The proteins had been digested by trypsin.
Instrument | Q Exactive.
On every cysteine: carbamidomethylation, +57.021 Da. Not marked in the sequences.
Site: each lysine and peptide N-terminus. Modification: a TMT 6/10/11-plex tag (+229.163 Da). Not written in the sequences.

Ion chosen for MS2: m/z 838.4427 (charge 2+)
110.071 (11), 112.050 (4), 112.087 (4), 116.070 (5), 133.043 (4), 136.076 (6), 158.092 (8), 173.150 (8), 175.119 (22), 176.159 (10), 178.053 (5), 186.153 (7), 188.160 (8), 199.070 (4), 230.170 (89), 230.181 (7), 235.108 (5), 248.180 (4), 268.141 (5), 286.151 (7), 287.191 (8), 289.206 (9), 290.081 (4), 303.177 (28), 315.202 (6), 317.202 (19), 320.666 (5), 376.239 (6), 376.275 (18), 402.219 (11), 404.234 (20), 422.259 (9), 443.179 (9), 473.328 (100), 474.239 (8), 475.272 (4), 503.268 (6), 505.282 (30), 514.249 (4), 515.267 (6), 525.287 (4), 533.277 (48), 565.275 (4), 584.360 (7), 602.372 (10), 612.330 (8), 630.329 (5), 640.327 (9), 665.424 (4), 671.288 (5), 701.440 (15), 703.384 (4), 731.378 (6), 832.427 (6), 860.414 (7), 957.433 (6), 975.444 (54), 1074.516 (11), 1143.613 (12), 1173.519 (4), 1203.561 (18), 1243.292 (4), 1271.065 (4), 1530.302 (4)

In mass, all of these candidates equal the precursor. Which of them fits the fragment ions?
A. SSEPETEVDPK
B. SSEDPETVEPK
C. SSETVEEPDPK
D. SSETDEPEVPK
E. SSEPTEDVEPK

SSEPTEDVEPK, listed as E. Matches among the b and y ions: 9 for A, 11 for B, 7 for C, 9 for D and 14 for E.

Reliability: 0.99
Fragment matches: y1 at 376.275 | y2 at 473.328 | y3 at 602.372 | y4 at 701.440 | y8 at 1143.613 | b1 at 317.202 | b2 at 404.234 | b3 at 533.277 | b4 at 630.329 | b5 at 731.378 | b6 at 860.414 | b7 at 975.444 | b8 at 1074.516 | b9 at 1203.561 | y3-18 at 584.360 | b3-18 at 515.267 | b7-18 at 957.433 | a1 at 289.206 | a2 at 376.239 | a3 at 505.282 | a5 at 703.384 | a6 at 832.427 | int. PTED at 443.179 | int. PTEDVE at 671.288 | intact tag at 230.170